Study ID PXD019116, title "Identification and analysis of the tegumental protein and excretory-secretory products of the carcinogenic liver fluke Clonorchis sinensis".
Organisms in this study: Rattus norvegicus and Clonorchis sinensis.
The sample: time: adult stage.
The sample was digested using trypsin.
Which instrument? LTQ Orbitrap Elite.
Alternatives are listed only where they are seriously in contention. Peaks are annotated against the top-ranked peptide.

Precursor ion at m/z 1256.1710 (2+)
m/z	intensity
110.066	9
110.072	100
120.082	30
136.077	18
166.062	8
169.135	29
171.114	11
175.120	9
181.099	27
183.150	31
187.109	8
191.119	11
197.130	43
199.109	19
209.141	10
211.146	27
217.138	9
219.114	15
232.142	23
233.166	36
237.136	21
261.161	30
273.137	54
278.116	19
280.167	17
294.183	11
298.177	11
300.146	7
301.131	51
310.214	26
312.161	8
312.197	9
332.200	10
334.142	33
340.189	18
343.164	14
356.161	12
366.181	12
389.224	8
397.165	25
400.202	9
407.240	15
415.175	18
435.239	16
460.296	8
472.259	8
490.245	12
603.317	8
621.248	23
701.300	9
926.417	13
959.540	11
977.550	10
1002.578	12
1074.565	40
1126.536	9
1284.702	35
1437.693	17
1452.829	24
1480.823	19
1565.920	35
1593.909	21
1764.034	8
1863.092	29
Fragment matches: H immonium = 110.072, F immonium = 120.082, Y immonium = 136.077, a2 = 233.166, b2 = 261.161, internal PTV-H2O = 280.167, internal PTV = 298.177, internal IPV = 310.214, b3 = 332.200, internal AGVD = 343.164, b4 = 389.224, internal VHY = 400.202, internal HYN = 415.175, internal PTVH = 435.239, b6 = 603.317, y5 = 621.248, b9 = 959.540, b10 = 1074.565, b12 = 1284.702, a14 = 1452.829, b14 = 1480.823, a15 = 1565.920, b15 = 1593.909
Rank 1: IFAGVDVTRDPIPVLPTVHYNMG, 0.90
Mods: none
Precursor error: +11.3 ppm
Bond coverage: 10 of 22
Source protein: Succinate dehydrogenase flavoprotein subunit 1 SDH1 (CSKR_112810, A0A8T1MTS0)
Location: 373-395
Protein's organism: Clonorchis sinensis
Neutral mass: 2510.327 Da
Specificity: one end was not made by the enzyme
Stretches of unproven order: I1-F2, V5-D6, V7-R9, P11-I12, P13-V14, P16-V18, H19-G23